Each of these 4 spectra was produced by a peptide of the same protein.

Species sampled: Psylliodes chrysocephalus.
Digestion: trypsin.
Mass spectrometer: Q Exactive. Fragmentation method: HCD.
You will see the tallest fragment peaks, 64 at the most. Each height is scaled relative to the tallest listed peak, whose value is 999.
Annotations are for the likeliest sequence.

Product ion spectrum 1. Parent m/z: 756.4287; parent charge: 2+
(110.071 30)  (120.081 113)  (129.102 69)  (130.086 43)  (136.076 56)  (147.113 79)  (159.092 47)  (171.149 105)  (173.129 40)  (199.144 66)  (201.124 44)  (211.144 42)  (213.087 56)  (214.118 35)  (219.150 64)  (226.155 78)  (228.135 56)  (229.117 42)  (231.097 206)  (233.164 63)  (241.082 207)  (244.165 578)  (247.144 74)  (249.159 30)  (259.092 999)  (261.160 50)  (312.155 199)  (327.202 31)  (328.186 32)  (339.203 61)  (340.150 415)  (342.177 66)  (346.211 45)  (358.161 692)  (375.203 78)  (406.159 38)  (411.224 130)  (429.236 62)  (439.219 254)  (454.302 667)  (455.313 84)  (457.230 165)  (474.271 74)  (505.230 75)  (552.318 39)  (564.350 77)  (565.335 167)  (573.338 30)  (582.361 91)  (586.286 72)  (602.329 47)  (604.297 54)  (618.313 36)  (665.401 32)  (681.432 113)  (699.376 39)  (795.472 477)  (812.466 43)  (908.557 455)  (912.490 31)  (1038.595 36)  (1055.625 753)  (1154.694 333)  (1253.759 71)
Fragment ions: 147.113 (y1); 244.165 (y2); 454.302 (y4); 582.361 (y5); 681.432 (y6); 795.472 (y7); 908.557 (y8); 1055.625 (y9); 1154.694 (y10); 1253.759 (y11); 259.092 (b2); 358.161 (b3); 457.230 (b4); 604.297 (b5); 129.102 (y1-H2O); 130.086 (y1-NH3); 226.155 (y2-H2O); 565.335 (y5-NH3); 1038.595 (y9-NH3); 241.082 (b2-H2O); 340.150 (b3-H2O); 439.219 (b4-H2O); 586.286 (b5-H2O); 699.376 (b6-H2O); 912.490 (b8-H2O); 231.097 (a2); 429.236 (a4); 171.149 (int VV-CO); 199.144 (int VV); 201.124 (int EV-CO); 211.144 (int PL); 214.118 (int NV); 219.150 (int VF-CO); 228.135 (int LN); 229.117 (int EV); 233.164 (int FL-CO); 247.144 (int VF); 261.160 (int FL); 327.202 (int LNV); 328.186 (int EVV); 339.203 (int QPL); 342.177 (int NVQ); 346.211 (int VVF); 375.203 (int FLN); 474.271 (int VFLN); 120.081 (immonium F)
Top candidate: EEVVFLNVQPLPK 99%

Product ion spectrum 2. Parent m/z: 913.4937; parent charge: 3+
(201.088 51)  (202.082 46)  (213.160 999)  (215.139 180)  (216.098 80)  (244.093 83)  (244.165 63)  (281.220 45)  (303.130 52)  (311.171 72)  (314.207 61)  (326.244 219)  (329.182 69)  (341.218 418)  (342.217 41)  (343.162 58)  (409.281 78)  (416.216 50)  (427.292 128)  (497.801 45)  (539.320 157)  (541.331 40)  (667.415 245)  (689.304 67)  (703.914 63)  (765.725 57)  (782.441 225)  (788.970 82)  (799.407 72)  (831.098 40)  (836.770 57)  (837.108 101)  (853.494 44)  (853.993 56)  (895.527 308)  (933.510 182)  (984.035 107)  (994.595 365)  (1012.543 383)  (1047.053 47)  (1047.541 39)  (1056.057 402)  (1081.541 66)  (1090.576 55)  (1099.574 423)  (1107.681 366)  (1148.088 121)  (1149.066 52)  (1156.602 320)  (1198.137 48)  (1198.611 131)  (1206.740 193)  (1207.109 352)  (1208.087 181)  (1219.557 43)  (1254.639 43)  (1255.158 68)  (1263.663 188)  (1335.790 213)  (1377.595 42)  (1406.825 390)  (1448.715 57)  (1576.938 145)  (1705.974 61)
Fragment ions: 244.165 (y2); 341.218 (y3); 539.320 (y5); 667.415 (y6); 782.441 (y7); 895.527 (y8); 994.595 (y9); 497.801 (y9(2+)); 1107.681 (y10); 1206.740 (y11); 1335.790 (y12); 1406.825 (y13); 703.914 (y13(2+)); 1576.938 (y15); 788.970 (y15(2+)); 1705.974 (y16); 853.494 (y16(2+)); 933.510 (y17(2+)); 984.035 (y18(2+)); 1012.543 (y19(2+)); 1056.057 (y20(2+)); 1099.574 (y21(2+)); 1156.602 (y22(2+)); 1207.109 (y23(2+)); 1263.663 (y24(2+)); 213.160 (b2); 326.244 (b3); 427.292 (b4); 541.331 (b5); 1219.557 (b12); 1047.053 (y20-H2O(2+)); 1047.541 (y20-NH3(2+)); 1090.576 (y21-H2O(2+)); 1148.088 (y22-NH3(2+)); 1198.611 (y23-NH3(2+)); 1255.158 (y24-NH3(2+)); 409.281 (b4-H2O); 201.088 (int AE); 202.082 (int NS); 215.139 (int LT); 216.098 (int TN); 303.130 (int TNS); 311.171 (int LTN-H2O); 314.207 (int VLT); 329.182 (int LTN); 416.216 (int LTNS); 853.993 (y16(2+) isotope)
Top candidate: LVLTNSSGTC(cam)EGIAEVIVLDKPTPPK 99%

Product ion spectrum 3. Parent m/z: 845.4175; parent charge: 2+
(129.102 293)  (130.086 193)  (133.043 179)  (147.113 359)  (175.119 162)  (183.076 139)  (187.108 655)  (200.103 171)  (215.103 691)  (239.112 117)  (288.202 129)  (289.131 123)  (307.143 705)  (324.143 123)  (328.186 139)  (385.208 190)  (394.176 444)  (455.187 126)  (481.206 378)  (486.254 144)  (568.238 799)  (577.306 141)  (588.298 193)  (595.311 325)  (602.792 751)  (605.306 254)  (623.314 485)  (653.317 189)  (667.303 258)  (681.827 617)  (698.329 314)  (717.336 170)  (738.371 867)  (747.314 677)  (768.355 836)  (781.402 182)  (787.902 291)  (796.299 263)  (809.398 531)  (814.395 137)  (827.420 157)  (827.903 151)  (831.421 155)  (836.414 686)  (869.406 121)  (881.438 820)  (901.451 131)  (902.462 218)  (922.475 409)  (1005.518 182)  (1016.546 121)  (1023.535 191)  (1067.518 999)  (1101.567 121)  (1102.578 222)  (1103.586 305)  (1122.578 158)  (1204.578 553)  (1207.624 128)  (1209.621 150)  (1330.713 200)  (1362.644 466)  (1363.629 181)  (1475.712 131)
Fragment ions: 147.113 (y1); 307.143 (y2); 394.176 (y3); 481.206 (y4); 568.238 (y5); 667.303 (y6); 768.355 (y7); 881.438 (y8); 1067.518 (y9); 1204.578 (y10); 602.792 (y10(2+)); 653.317 (y11(2+)); 1362.644 (y12); 681.827 (y12(2+)); 1475.712 (y13); 738.371 (y13(2+)); 787.902 (y14(2+)); 215.103 (b2); 328.186 (b3); 385.208 (b4); 486.254 (b5); 623.314 (b6); 809.398 (b7); 922.475 (b8); 1023.535 (b9); 1209.621 (b11); 129.102 (y1-H2O); 130.086 (y1-NH3); 289.131 (y2-H2O); 1005.518 (b9-H2O); 187.108 (a2); 781.402 (a7); 836.414 (p-H2O(2+)); 239.112 (int TH); 324.143 (int HW); 133.043 (immonium C(cam))
Top candidate: DVLGTHWITVSSSC(cam)K 99%

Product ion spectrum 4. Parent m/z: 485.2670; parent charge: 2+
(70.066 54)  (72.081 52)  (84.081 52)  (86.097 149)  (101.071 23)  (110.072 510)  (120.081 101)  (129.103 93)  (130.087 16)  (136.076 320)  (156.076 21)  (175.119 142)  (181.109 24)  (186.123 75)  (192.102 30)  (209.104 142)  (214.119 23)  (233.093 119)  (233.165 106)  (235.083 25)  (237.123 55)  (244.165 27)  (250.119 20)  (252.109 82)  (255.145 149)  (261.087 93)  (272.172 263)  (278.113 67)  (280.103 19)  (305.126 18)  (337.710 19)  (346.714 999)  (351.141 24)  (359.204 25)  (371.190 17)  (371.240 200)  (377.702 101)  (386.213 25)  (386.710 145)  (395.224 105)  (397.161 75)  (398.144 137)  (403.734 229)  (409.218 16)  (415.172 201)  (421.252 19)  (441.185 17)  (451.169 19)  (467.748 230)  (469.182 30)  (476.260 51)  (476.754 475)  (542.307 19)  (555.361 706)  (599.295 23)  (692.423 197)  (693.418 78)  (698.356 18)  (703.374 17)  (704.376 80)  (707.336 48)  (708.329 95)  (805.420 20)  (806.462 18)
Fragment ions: 175.119 (y1); 272.172 (y2); 371.240 (y3); 555.361 (y5); 692.423 (y6); 346.714 (y6(2+)); 806.462 (y7); 403.734 (y7(2+)); 278.113 (b2); 415.172 (b3); 599.295 (b5); 698.356 (b6); 255.145 (y2-NH3); 395.224 (y7-NH3(2+)); 261.087 (b2-NH3); 397.161 (b3-H2O); 398.144 (b3-NH3); 469.182 (b4-NH3); 250.119 (a2); 476.260 (p-H2O(2+)); 476.754 (p-NH3(2+)); 181.109 (int HA-CO); 209.104 (int HA); 252.109 (int NH); 70.066 (immonium P); 72.081 (immonium V); 86.097 (immonium L/I); 110.072 (immonium H); 136.076 (immonium Y)
Top candidate: YNHAIVPR 99%

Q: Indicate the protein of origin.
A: non-specific serine/threonine protein kinase (PSYICH_LOCUS4557, A0A9P0CR31).